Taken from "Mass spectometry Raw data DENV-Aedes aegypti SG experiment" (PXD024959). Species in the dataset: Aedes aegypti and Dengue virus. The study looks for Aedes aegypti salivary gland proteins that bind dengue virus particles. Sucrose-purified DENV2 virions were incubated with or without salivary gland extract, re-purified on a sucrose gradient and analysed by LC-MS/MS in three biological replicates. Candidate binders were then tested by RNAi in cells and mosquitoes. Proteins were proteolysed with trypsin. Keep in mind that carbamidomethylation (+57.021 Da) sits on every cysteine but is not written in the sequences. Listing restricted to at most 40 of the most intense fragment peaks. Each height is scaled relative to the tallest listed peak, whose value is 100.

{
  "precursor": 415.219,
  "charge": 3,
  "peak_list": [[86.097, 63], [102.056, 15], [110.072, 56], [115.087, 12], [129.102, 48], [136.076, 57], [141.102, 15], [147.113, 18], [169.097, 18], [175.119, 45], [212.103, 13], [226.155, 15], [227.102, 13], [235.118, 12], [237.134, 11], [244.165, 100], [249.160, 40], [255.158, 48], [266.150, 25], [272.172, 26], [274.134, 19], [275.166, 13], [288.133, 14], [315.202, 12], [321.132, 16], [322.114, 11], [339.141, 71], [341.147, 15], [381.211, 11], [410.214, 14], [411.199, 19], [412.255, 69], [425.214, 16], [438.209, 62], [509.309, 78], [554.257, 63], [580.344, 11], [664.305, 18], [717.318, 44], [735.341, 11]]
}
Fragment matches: none
Top candidate: unidentified